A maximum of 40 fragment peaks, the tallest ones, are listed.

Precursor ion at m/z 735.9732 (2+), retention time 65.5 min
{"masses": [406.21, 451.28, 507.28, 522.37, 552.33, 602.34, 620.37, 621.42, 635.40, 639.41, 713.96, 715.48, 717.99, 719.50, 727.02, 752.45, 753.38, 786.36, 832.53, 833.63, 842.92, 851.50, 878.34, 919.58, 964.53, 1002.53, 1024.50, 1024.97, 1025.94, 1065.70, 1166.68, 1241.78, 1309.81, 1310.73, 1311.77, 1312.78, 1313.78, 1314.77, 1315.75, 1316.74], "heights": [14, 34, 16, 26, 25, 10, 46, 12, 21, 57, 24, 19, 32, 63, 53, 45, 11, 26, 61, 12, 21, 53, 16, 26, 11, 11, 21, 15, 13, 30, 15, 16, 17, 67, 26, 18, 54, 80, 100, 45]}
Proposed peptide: [+304.2071]-TTIVLSTK[+304.2071]
Est. probability: 99%
PTMs: a TMTpro tag on the N-terminus and a TMTpro tag on K8; Monoisotopic mass: 1469.9314 Da; Precursor mass error: +0.3 ppm; Intensity explained: 46%; Bond coverage: 7 of 7; Measured neutral mass: 1469.932 Da; Order not fixed by the main ion series: none
Peak annotations:
451.28 → y1
552.33 → y2
639.41 → y3
752.45 → y4
851.50 → y5
964.53 → y6
1065.70 → y7
406.21 → b1
507.28 → b2
620.37 → b3
719.50 → b4
832.53 → b5
919.58 → b6
602.34 → b3-H2O
1002.53 → b7-H2O
727.02 → parent-H2O^2
753.38 → y4 13C
833.63 → b5 13C

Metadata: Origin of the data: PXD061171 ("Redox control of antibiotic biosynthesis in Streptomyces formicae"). Sample organism: Streptomyces formicae. The sample: material: whole-cell biomass; medium: SFM agar; time: 5 days growth. The proteins were cleaved with trypsin. Precursors were fragmented using CID; instrument: Orbitrap Eclipse. Fragment masses are of low resolution, good to about 0.5 m/z.